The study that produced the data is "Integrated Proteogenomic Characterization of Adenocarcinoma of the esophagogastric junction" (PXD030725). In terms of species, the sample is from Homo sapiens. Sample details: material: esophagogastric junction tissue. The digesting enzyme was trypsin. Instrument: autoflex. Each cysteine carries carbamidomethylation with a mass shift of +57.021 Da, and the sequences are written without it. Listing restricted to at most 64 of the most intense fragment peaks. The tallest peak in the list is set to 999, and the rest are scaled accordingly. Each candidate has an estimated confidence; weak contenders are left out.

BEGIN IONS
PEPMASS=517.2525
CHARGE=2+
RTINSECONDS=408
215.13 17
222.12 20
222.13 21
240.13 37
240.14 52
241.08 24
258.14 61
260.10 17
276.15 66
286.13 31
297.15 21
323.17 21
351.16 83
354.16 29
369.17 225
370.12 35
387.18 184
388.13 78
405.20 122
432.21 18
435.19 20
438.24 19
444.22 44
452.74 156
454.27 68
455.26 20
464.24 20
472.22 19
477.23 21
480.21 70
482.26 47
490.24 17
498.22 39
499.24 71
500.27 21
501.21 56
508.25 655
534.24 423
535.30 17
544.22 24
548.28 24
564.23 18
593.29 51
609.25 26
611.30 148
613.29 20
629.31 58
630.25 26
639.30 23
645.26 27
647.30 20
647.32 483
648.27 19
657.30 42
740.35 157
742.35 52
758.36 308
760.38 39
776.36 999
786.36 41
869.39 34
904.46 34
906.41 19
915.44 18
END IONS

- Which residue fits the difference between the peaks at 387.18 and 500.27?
  The step is 113.09; leucine or isoleucine (L/I) has residue mass 113.08 and matches it.

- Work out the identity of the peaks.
  276.15 → y2
405.20 → y3
534.24 → y4
647.32 → y5
776.36 → y6
904.46 → y7
452.74 → y7(2+)
258.14 → b2
387.18 → b3
500.27 → b4
629.31 → b5
758.36 → b6
444.22 → y7-17(2+)
240.14 → b2-18
369.17 → b3-18
482.26 → b4-18
611.30 → b5-18
740.35 → b6-18
869.39 → b7-18
508.25 → precursor-18(2+)
370.12 → int. EEE-18
388.13 → int. EEE

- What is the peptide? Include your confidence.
  EKELEEEK [secure, 99%]

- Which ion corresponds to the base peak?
  m/z 776.36 is assigned as y6, that is, the last 6 residues (ELEEEK), charge 1+.

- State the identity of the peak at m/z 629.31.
  m/z 629.31 corresponds to b5, i.e. the first 5 residues (EKELE), charge 1+.

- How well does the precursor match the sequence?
  Theoretical m/z = 517.2560, thus error = -6.8 ppm.

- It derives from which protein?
  Interferon-induced GTP-binding protein Mx1 (MX1, P20591), residues 547 to 554.